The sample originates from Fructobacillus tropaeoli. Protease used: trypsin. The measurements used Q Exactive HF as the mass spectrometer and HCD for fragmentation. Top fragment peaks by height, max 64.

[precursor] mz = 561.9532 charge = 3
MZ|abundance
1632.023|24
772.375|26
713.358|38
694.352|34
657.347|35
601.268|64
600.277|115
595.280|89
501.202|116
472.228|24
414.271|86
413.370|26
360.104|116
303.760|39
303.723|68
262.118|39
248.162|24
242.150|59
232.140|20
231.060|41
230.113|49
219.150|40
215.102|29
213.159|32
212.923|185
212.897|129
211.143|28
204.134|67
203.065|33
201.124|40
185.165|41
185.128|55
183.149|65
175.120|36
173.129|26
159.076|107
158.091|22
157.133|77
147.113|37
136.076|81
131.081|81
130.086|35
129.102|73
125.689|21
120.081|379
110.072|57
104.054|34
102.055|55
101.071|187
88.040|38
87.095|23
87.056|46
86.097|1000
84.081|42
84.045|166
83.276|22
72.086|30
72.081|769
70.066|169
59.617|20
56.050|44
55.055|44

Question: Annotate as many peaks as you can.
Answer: y1 at 147.113, y2 at 204.134, y4 at 414.271, y6 at 657.347, y7 at 772.375, b2 at 231.060, b3 at 360.104, y1-H2O at 129.102, y1-NH3 at 130.086, a1 at 88.040, a2 at 203.065, int PI-CO at 183.149, int VL-CO at 185.165, int PI at 211.143, int VL at 213.159, int VD at 215.102, int IQ at 242.150, P immonium at 70.066, V immonium at 72.081, E-H2O immonium at 84.045, K-NH3 immonium at 84.081, L/I immonium at 86.097, Q immonium at 101.071, E immonium at 102.055

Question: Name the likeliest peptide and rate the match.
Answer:
* DDEIQVLVDDQPIGK: 0.99

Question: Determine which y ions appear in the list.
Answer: y1, y2, y4, y6 and y7.

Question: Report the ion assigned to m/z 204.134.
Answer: m/z 204.134 is labelled y2, which refers to the last 2 residues (GK), charge 1+.